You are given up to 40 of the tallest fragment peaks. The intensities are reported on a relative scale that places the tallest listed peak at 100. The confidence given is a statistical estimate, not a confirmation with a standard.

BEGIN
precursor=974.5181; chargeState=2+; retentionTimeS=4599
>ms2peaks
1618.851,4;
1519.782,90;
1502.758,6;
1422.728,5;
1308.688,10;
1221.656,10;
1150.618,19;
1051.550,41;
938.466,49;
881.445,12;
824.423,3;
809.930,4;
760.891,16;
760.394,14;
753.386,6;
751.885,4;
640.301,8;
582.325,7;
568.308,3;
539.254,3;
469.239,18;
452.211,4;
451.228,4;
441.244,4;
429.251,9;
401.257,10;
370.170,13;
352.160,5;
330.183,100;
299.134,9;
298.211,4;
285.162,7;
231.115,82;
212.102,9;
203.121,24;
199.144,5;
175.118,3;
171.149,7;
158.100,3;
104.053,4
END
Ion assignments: 330.18 [b3]; 1519.78 [y15]; 231.12 [b2]; 938.47 [y9]; 1051.55 [y10]; 203.12 [a2]; 1150.62 [y11]; 469.24 [int(PNSAV)]; 760.89 [y15++ 13C]; 760.39 [y15++]; 370.17 [int(PNSA)]; 881.45 [y8]; 401.26 [a4]; 1308.69 [y13]; 1221.66 [y12]; 429.25 [b4]; 299.13 [int(PNS)]; 212.10 [int(PN)]; 640.30 [y5]; 171.15 [int(VV-CO)]; 582.33 [int(PNSAVI)]; 753.39 [y6]; 1502.76 [y15-NH3]; 1422.73 [y14]; 199.14 [int(VV)]; 1618.85 [y16]; 104.05 [immonium M]; 809.93 [y16++]; 298.21 [int(VVV)]; 751.89 [y15-NH3++]; 824.42 [y7]; 175.12 [y1]; 539.25 [y4]
Proposed sequence: MVVVPNSAVIGGAITNYSR (99%)
Elemental formula: C85H142N24O26S
Theoretical neutral mass: 1947.0248 Da
Share of listed intensity explained: 95%
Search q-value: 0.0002
Protein: Small-conductance mechanosensitive channel (VC_0480, Q9KUN5)
Residues: 168-186

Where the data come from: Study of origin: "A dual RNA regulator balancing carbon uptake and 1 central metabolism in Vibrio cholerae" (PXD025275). The sample derives from Vibrio cholerae O1 biovar El Tor str. N16961. Co-immunoprecipitation proteomics to identify proteins binding the small protein VcdP in Vibrio cholerae. Wild-type cells carrying an empty vector control or a SPA-tagged VcdP over-expression plasmid were pulled down with anti-FLAG antibody, in three replicates each. Sample conditions: material: cell lysate immunoprecipitate; genotype: wild type with SPA-tagged vcdP over-expression plasmid; treatment: anti-FLAG pull-down; medium: LB; time: mid-log phase. Enzymatic digestion was performed using trypsin. Instrument: Q Exactive Plus, HCD.